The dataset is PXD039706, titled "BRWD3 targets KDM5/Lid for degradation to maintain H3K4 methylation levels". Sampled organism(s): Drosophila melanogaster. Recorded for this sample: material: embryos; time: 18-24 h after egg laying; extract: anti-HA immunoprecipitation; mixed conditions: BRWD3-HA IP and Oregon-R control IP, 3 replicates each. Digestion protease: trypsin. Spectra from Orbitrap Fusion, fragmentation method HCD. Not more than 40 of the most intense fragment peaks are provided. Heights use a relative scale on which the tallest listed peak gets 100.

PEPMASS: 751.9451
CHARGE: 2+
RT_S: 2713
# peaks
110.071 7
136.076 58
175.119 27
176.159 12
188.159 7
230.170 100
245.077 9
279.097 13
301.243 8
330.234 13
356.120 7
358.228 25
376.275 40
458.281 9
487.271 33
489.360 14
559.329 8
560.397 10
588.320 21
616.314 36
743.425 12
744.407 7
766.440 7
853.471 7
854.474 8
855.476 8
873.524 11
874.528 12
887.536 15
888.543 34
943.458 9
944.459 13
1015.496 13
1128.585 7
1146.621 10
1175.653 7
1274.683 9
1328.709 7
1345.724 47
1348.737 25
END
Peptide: (+229.16)-VETAPAVETK(+229.16)
Posterior probability: 75%
Observed mass: 1501.876 Da
Assignments:
230.170  cleaved tag
301.243  a1
376.275  y1
458.281  b2
559.329  b3
743.425  parent-NH3^2+
873.524  y6
874.528  y6 13C